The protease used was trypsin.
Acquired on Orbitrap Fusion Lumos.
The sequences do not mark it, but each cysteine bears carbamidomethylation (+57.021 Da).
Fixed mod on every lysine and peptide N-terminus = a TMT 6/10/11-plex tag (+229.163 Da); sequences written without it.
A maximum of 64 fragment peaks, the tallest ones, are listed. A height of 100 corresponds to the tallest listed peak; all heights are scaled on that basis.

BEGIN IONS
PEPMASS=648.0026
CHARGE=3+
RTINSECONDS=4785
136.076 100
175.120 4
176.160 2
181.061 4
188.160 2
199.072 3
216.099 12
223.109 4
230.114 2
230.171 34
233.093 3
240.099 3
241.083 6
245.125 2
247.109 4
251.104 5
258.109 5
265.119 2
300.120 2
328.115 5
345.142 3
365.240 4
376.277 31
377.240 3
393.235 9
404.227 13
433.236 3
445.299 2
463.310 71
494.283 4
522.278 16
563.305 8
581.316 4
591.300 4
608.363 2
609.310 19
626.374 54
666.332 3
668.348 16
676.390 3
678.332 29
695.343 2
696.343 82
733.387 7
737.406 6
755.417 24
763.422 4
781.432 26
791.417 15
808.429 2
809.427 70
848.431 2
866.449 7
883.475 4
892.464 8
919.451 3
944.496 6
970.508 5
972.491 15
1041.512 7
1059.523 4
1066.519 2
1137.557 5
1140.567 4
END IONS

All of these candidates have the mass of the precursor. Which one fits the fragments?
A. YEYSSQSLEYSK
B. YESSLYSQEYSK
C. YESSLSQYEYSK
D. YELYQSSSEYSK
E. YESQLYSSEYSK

Best fit: B
Matched ions (b and y): 6 for A, 13 for B, 9 for C, 6 for D and 7 for E.

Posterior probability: 99%
Peak assignments:
immonium Y 136.076
b4+ 696.343
y2+ 463.310
b5+ 809.427
y3+ 626.374
cleaved tag 230.171
y1+ 376.277
b4-H2O+ 678.332
a5+ 781.432
y4+ 755.417
b3+ 609.310
b2+ 522.278
a4+ 668.348
b5-H2O+ 791.417
b6+ 972.491
internal SQ 216.099
b1+ 393.235
y5-NH3+ 866.449
b7-H2O+ 1041.512
a6+ 944.496
y4-H2O+ 737.406
internal QE 258.109
y6+ 970.508
internal YS 251.104
b7+ 1059.523
internal YS-CO 223.109
b3-H2O+ 591.300
a2+ 494.283
a1+ 365.240
a3+ 581.316
y5+ 883.475
internal YS-H2O 233.093
internal SQE 345.142
internal QE-H2O 240.099
y5-H2O++ 433.236
y2-H2O+ 445.299
internal QE-CO 230.114
y3-H2O+ 608.363